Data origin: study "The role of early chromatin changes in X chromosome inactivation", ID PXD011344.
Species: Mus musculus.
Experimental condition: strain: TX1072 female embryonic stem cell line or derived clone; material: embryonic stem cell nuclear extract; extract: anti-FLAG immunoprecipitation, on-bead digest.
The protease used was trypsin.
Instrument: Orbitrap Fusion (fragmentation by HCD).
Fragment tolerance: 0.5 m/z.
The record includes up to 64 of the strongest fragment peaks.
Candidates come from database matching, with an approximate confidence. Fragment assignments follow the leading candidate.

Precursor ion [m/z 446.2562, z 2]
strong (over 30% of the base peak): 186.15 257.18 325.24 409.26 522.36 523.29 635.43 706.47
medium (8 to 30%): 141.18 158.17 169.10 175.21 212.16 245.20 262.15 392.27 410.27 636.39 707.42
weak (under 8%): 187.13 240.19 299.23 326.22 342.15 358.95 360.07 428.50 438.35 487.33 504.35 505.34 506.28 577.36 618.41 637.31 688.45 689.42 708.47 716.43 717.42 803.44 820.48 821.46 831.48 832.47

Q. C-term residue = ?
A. Arginine (R)

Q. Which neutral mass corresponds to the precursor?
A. Taking the proton mass 1.00728 off the m/z and then multiplying by 2 gives 890.498 Da.

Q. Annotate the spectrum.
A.
175.21,y1 +R
262.15,y2 +S
409.26,y3 +F
522.36,y4 +L
635.43,y5 +L
706.47,y6 +A
820.48,y7 +N
186.15,b2 +AN
257.18,b3 +A
245.20,y2-NH3
392.27,y3-NH3
504.35,y4-H2O
505.34,y4-NH3
688.45,y6-H2O
169.10,b2-NH3
240.19,b3-NH3
158.17,a2 or y1-NH3
410.27,y3 isotope
506.28,y4-NH3 isotope
523.29,y4 isotope
636.39,y5 isotope
707.42,y6 isotope

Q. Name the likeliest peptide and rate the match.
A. ANALLFSR
Reliability: 0.99

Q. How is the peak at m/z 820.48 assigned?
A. The annotation at m/z 820.48 is y7, which stands for the last 7 residues (NALLFSR), charge 1+.

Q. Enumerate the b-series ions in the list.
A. b2 and b3.

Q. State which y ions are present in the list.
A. y1, y2, y3, y4, y5, y6 and y7.

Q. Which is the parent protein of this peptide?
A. Isoform 2 of Pleckstrin homology domain-containing family G member 3 (Plekhg3, Q4VAC9-2), residues 575 to 582.